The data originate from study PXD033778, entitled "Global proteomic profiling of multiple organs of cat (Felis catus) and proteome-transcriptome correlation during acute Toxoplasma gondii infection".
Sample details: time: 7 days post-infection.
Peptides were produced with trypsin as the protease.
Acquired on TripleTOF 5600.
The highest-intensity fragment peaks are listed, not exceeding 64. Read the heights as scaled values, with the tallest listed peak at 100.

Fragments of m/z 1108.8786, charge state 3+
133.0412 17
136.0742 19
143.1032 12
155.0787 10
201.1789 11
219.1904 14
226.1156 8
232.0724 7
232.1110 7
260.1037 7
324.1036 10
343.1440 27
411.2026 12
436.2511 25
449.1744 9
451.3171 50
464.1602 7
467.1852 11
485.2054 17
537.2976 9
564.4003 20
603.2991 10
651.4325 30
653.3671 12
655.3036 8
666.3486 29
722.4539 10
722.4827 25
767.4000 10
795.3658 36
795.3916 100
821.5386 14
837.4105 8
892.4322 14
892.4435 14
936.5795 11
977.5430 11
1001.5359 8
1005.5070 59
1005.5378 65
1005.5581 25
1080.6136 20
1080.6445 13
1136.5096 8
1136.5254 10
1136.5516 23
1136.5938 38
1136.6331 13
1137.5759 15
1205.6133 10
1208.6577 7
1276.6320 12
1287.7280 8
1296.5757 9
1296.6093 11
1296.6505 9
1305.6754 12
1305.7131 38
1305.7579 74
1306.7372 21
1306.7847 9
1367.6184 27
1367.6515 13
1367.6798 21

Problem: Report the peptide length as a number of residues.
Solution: Residues: 25.

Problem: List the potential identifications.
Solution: (itraq8)-MTEEPLMC(cam)AYC(cam)VTEPGAGSDVASIK(itraq8)
Confidence: 99%

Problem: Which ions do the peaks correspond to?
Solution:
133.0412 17 immonium C(cam)
136.0742 19 immonium Y
143.1032 12 unknown
155.0787 10 unknown
201.1789 11 unknown
219.1904 14 unknown
226.1156 8 unknown
232.0724 7 internal C(cam)A
232.1110 7 internal C(cam)V-CO
260.1037 7 internal C(cam)V
324.1036 10 unknown
343.1440 27 unknown
411.2026 12 unknown
436.2511 25 b1
449.1744 9 unknown
451.3171 50 y1
464.1602 7 unknown
467.1852 11 unknown
485.2054 17 unknown
537.2976 9 b2
564.4003 20 y2
603.2991 10 unknown
651.4325 30 y3
653.3671 12 y11(2+)
655.3036 8 unknown
666.3486 29 b3
722.4539 10 unknown
722.4827 25 y4
767.4000 10 unknown
795.3658 36 unknown
795.3916 100 b4
821.5386 14 y5
837.4105 8 unknown
892.4322 14 unknown
892.4435 14 b5
936.5795 11 y6
977.5430 11 unknown
1001.5359 8 unknown
1005.5070 59 unknown
1005.5378 65 b6
1005.5581 25 unknown
1080.6136 20 y8
1080.6445 13 unknown
1136.5096 8 unknown
1136.5254 10 unknown
1136.5516 23 b7
1136.5938 38 unknown
1136.6331 13 unknown
1137.5759 15 unknown
1205.6133 10 unknown
1208.6577 7 y10
1276.6320 12 unknown
1287.7280 8 y11-H2O
1296.5757 9 unknown
1296.6093 11 b8
1296.6505 9 unknown
1305.6754 12 unknown
1305.7131 38 y11
1305.7579 74 unknown
1306.7372 21 unknown
1306.7847 9 unknown
1367.6184 27 b9
1367.6515 13 unknown
1367.6798 21 unknown